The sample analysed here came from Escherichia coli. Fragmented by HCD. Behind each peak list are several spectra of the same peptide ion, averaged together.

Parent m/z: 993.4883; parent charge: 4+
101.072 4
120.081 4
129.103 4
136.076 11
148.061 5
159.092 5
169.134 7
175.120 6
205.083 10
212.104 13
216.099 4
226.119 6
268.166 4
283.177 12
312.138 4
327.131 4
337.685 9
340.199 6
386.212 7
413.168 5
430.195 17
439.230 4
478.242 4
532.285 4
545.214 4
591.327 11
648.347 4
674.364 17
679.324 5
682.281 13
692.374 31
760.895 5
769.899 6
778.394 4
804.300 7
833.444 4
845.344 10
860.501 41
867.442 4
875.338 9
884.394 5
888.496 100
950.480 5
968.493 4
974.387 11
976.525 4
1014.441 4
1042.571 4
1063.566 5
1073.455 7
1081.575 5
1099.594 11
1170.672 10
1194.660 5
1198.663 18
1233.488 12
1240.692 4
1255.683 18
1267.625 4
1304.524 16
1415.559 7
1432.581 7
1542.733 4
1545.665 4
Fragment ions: Q immonium (101.07); Y immonium (136.08); y1 (148.06); y2 (205.08); internal PGG (212.10); internal NT (216.10); internal PQ (226.12); b6-18^2+ (337.69); b7-18^2+ (386.21); y4-17 (413.17); y4 (430.20); b4 (478.24); b5 (591.33); b6-18 (674.36); y6 (682.28); b6 (692.37); b17-18^2+ (833.44); y7 (845.34); a8 (860.50); b8 (888.50); y8 (974.39); b20-17^2+ (976.53); b10 (1042.57); y9 (1073.46); b11-18 (1081.58); b11 (1099.59); a12 (1170.67); b12 (1198.66); y10 (1233.49); b13 (1255.68); y11 (1304.52); y12-17 (1415.56); y12 (1432.58); y13 (1545.67)
First choice: RASYITPVPGGVGPMTVATLIENTLQAC[Carbamidomethyl]VEYHDPQGE, probability 0.99
Mods: carbamidomethylation on C28; Formula: C173H272N46O57S2; Calculated mass: 3969.9241 Da; Share of listed intensity explained: 75%; Cleavages seen: 19 of 36